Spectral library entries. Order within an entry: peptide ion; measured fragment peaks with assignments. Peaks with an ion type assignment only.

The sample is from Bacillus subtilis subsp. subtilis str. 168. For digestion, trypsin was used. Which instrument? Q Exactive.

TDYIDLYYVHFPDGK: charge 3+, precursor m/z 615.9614
110.071 10 Imm-H
120.081 8 Imm-F
129.102 16 y1-18
130.086 3 y1-17
136.076 100 Imm-Y
147.112 6 y1
173.055 4 internal DG
189.087 16 a2
201.123 18 internal ID-28
204.135 22 y2
217.082 25 b2
229.118 13 internal ID
249.160 25 internal YI-28
251.103 6 internal DY-28
277.154 6 internal YI
279.096 2 internal DY
285.133 3 internal HF
319.161 3 y3
327.135 3 internal YY
342.201 4 internal IDL
380.143 6 b3
392.181 17 internal DYI
400.198 3 internal YVH
416.215 27 y4
481.745 2 y8^2+
547.263 2 internal YVHF
555.244 4 internal DLYY
563.278 13 y5
700.339 8 y6
799.410 6 y7
962.470 10 y8
1125.528 5 y9
1353.652 2 y11
Probability: 99%

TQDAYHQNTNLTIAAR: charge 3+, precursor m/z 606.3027
101.072 13 Imm-Q
110.072 85 Imm-H
136.076 39 Imm-Y
158.092 9 y1-17
175.119 46 y1
187.144 12 internal LT-28
202.119 8 a2
212.103 14 b2-18
215.139 5 internal LT
216.098 7 internal NT
229.129 4 y2-17
230.113 75 b2
244.091 4 internal QD
246.157 10 y2
266.125 15 internal HQ
300.167 10 y3-17
301.129 17 internal YH
317.193 58 y3
345.141 19 b3
372.169 9 internal AYH
430.278 67 y4
487.194 14 internal DAYH
531.325 100 y5
644.409 41 y6
758.451 32 y7
794.396 13 y14^2+
859.503 19 y8
973.545 27 y9
1084.579 14 y10-17
1101.595 51 y10
1238.655 25 y11
Probability: 99%

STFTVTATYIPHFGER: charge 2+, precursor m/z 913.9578
120.081 58 Imm-F
189.088 19 b2
231.113 20 internal TF-18
249.125 17 internal TF
318.146 29 b3-18
336.155 11 b3
419.194 33 b4-18
437.198 14 b4
518.258 19 b5-18
742.364 69 y6
855.449 27 y7
1018.508 30 y8
1119.549 57 y9
1190.580 34 y10
1291.639 100 y11
1390.698 11 y12
Probability: 99%